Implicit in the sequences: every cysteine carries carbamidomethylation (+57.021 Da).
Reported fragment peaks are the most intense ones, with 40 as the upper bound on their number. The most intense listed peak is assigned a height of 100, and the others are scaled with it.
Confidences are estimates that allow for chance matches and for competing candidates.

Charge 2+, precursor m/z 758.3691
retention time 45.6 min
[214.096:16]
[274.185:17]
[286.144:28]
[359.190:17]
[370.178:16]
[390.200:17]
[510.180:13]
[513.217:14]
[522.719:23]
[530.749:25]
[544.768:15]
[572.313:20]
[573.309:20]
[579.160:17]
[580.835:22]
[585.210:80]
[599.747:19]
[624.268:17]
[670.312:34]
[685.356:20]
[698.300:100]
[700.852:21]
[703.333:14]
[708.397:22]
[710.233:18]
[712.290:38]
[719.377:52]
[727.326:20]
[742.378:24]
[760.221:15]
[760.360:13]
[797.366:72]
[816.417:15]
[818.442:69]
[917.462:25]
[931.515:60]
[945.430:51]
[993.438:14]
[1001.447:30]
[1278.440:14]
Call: DPEGGEIVFGGVDPK
Conf.: near certain
Mods: none | Molecular formula: C67H102N16O24 | Calculated mass: 1514.7253 Da | Error: -1.1 ppm | Matched intensity: 46% | Cleavages seen: 7 of 14 | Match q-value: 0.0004 | Measured neutral mass: 1514.724 Da | Order not shown by the fragments: P2-E6, G11-V12, D13-K15
Peak assignments: 359.190 [y3]; 572.313 [y6]; 585.210 [b6]; 698.300 [b7]; 700.852 [y14²⁺]; 719.377 [y7]; 797.366 [b8]; 818.442 [y8]; 931.515 [y9]; 1001.447 [b10]

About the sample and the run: The origin of the sample is Arabidopsis thaliana. Recorded for this sample: material: flower buds; genotype: pPCNA1-PCNA1-TagRFP expressing; treatment: pull-down with RFP-Trap; extract: formaldehyde cross-linked RFP-Trap immunoprecipitate. The protein sample was treated with trypsin for digestion. The instrument was timsTOF Pro 2.